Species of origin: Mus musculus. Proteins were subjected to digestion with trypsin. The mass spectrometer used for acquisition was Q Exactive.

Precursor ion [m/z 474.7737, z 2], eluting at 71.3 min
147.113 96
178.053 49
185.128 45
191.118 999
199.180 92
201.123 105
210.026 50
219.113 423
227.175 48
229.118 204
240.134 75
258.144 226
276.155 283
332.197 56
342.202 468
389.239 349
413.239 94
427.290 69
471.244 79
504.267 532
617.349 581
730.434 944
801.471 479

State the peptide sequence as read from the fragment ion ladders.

The precursor at m/z 474.7737 with charge 2+ has a neutral mass of 947.533 Da.

The y series is read from the C-terminus and starts from water plus a proton (19.018):
y1 147.113: +128.095 = K
y2 276.155: +129.042 = E
y3 389.239: +113.084 = L/I
y4 504.267: +115.028 = D
y5 617.349: +113.082 = L/I
y6 730.434: +113.085 = L/I
y7 801.471: +71.037 = A
Going from the last y ion to the whole peptide (MH+): 147.07 = F

We read the b series from the N-terminus, starting from a proton (1.007):
b2 219.113: +218.106 = a gap consistent with A + F
b3 332.197: +113.084 = L/I

We match the spectrum to FALLDLEK, calculated mass 947.533 Da. These steps cannot tell L from I.

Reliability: 0.99
Explained peaks:
mz,ion
147.113,y1
185.128,AL internal
191.118,a2
199.180,LL-CO internal
201.123,LD-CO internal
219.113,b2
227.175,LL internal
229.118,LD internal
258.144,y2-H2O
276.155,y2
332.197,b3
342.202,LLD internal
389.239,y3
413.239,ALLD internal
471.244,LDLE internal
504.267,y4
617.349,y5
730.434,y6
801.471,y7